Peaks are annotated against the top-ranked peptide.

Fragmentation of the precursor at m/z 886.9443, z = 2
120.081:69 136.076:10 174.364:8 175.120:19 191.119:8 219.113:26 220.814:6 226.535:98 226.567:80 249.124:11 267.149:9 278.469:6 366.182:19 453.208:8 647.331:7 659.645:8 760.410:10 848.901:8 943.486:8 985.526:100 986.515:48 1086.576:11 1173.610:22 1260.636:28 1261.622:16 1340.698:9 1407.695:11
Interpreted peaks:
imm. F 120.081
y1 175.120
a2 191.119
b2 219.113
b3 366.182
y8 760.410
y10 985.526
y11 1086.576
y12 1173.610
y13 1260.636
y14 1407.695
Possible peptides:
1) FAFFSSTPQGGGVALMR [0.99]
Precursor error: +1.4 ppm
Intensity explained: 49%
Backbone bonds with an ion: 8 of 16
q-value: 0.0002
Neutral mass: 1771.874 Da
Residues whose order the peaks leave open: F1-A2, P8-Q9, G10-M16

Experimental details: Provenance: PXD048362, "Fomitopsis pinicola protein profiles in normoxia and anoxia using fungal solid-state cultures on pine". Taxon: Fomitopsis pinicola. Enzyme: trypsin. What were the spectra measured on? Orbitrap Exploris 480.